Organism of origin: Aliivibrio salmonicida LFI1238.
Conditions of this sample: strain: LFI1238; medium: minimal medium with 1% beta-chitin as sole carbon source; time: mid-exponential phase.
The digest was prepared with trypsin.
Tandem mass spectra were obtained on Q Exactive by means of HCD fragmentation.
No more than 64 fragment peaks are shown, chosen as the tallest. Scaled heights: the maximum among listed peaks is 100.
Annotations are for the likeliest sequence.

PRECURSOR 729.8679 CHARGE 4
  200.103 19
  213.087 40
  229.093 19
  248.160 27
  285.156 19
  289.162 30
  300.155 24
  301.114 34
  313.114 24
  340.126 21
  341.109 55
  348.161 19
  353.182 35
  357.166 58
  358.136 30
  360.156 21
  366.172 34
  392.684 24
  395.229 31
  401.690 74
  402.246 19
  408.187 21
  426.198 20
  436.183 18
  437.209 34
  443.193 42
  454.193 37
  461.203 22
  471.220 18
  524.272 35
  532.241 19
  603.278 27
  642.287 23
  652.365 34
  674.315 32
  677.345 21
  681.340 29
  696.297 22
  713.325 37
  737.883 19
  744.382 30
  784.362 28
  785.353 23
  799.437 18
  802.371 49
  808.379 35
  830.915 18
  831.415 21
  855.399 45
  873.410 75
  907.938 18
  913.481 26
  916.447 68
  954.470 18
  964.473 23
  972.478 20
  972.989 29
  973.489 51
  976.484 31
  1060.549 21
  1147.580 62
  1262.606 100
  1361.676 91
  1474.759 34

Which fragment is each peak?
b2 200.10, internal PD 213.09, internal GNG 229.09, y2 248.16, internal LGN 285.16, internal GEI 300.16, internal NGE 301.11, internal GNGE 358.14, internal PDF 360.16, y3 395.23, internal PDFT 461.20, y4 524.27, internal PDFTA 532.24, internal PDFTAA 603.28, b6-H2O 642.29, y5 652.37, y11++ 681.34, b7-H2O 713.33, y12++ 737.88, b8-H2O 784.36, b8-NH3 785.35, y6 799.44, b8 802.37, y14++ 830.92, y14++ 13C 831.42, b9-H2O 855.40, b9 873.41, y16-NH3++ 907.94, y7 913.48, y16++ 916.45, b10-H2O 954.47, y17-NH3++ 964.47, b10 972.48, y17++ 972.99, y17++ 13C 973.49, y8 1060.55, y9 1147.58, y10 1262.61, y11 1361.68, y12 1474.76

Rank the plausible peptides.
QAPDFTAAAVLGNGEIVDSFNFKEFTK (prob. 99%)

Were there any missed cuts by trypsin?
1, located after K23.

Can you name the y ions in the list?
y2, y3, y4, y5, y6, y7, y8, y9, y10, y11, y12, y14, y16 and y17.